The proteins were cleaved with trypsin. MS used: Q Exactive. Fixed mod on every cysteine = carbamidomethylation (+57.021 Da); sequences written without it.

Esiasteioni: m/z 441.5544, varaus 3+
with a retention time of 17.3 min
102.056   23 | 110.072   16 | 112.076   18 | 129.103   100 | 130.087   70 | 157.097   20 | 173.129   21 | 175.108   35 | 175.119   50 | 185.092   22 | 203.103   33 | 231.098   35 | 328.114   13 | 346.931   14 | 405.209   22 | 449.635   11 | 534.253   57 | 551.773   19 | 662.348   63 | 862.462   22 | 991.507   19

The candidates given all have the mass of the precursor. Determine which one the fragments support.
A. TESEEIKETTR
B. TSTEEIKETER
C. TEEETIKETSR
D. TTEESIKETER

(D)
Match counts for b and y ions: 2 for A, 4 for B, 2 for C and 7 for D.

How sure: 0.99
Marked peaks: 102.056 E immonium, 175.108 a2, 175.119 y1, 185.092 b2-H2O, 203.103 b2, 231.098 int TE, 405.209 y3, 534.253 y4, 551.773 y9-H2O++, 662.348 y5, 862.462 y7, 991.507 y8